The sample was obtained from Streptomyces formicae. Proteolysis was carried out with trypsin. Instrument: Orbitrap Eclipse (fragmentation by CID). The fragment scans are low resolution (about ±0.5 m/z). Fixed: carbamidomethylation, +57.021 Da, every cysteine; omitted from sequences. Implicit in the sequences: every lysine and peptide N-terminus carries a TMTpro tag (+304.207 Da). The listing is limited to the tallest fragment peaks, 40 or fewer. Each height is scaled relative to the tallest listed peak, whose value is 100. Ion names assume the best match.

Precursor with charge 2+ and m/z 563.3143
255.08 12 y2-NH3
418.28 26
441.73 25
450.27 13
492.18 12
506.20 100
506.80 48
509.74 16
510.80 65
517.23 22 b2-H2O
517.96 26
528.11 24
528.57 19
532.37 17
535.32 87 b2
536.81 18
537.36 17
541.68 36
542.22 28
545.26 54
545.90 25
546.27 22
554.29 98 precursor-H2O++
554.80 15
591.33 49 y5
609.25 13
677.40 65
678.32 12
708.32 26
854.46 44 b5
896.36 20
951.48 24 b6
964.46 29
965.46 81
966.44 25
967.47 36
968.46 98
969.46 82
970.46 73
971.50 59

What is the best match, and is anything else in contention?
TEYGVPR, 95%

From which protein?
TrkA family potassium uptake protein (J4032_09535, A0ABY3WHW6), residues 87 to 93 (not unique: other genes encoding it, 1).

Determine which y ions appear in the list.
y5.